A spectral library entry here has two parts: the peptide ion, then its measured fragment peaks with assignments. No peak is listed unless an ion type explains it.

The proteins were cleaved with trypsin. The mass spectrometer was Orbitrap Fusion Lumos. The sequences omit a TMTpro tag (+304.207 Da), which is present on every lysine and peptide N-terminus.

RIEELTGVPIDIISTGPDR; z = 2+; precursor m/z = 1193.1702
[
(175.119,256) "y1"
(326.169,41) "internal PID"
(370.172,76) "y3-NH3"
(387.199,36) "y3"
(427.191,80) "y4-NH3"
(444.219,55) "y4"
(461.313,123) "b1"
(528.240,40) "y5-NH3"
(546.402,38) "a2"
(557.370,42) "b2-NH3"
(632.295,63) "y6"
(703.441,107) "b3"
(745.382,101) "y7"
(764.438,142) "b11(2+)"
(820.983,57) "b12(2+)"
(832.485,127) "b4"
(858.465,774) "y8"
(1174.702,139) "a8"
(1183.627,190) "y11"
(1184.162,386) "precursor-H2O(2+)"
(1184.654,999) "precursor-NH3(2+)"
(1202.706,151) "b8"
(1282.701,36) "y12"
(1339.724,46) "y13"
(1440.764,47) "y14"
(1527.869,622) "b11"
(1553.846,58) "y15"
(1640.948,46) "b12"
(1682.887,88) "y16"
(1754.018,49) "b13"
(1811.915,37) "y17"
(1925.014,86) "y18"
(2211.216,264) "b18"
]
Chance of being right: 0.99

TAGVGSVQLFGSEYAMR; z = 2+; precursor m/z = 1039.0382
[
(305.211,160) "cleaved tag"
(377.195,164) "y3"
(378.266,106) "a1"
(406.262,714) "b1"
(449.303,168) "a2"
(459.291,81) "b2-H2O"
(477.300,393) "b2"
(534.319,506) "b3"
(540.258,526) "y4"
(605.392,245) "a4"
(633.387,503) "b4"
(690.408,172) "b5"
(749.448,105) "a6"
(756.332,103) "y6"
(777.438,427) "b6"
(813.355,289) "y7"
(848.516,117) "a7"
(876.507,277) "b7"
(960.422,376) "y8"
(1004.565,445) "b8"
(1030.032,398) "precursor-H2O(2+)"
(1073.507,350) "y9"
(1117.656,369) "b9"
(1184.542,98) "y10-NH3"
(1201.566,442) "y10"
(1300.628,166) "y11"
(1387.668,256) "y12"
(1444.685,999) "y13"
(1543.748,156) "y14"
(1600.775,683) "y15"
(1671.812,801) "y16"
]
Chance of being right: 0.99

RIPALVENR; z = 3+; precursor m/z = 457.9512
[
(175.119,299) "y1"
(231.161,352) "b1(2+)"
(272.134,249) "y2-NH3"
(282.180,110) "internal IPA"
(289.161,673) "y2"
(305.214,102) "cleaved tag"
(363.238,42) "b4-NH3(2+)"
(371.748,126) "b4(2+)"
(399.726,165) "y7(2+)"
(418.203,192) "y3"
(428.290,304) "b5(2+)"
(477.822,201) "b6(2+)"
(500.244,79) "y4-NH3"
(517.271,316) "y4"
(542.345,271) "b7(2+)"
(557.373,506) "b2-NH3"
(630.355,394) "y5"
(701.393,197) "y6"
(725.463,122) "b4-NH3"
(781.419,79) "y7-NH3"
(798.445,999) "y7"
(838.543,70) "b5-NH3"
(911.528,275) "y8"
]
Chance of being right: 0.99

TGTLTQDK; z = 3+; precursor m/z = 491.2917
[
(305.215,398) "cleaved tag"
(338.701,274) "y3-H2O(2+)"
(356.209,220) "y7(3+)"
(406.262,399) "b1"
(451.321,999) "y1"
(463.284,230) "b2"
(536.336,242) "a3"
(546.321,293) "b3-H2O"
(564.331,805) "b3"
(566.347,762) "y2"
(677.414,464) "b4"
(694.407,317) "y3"
]
Chance of being right: 0.99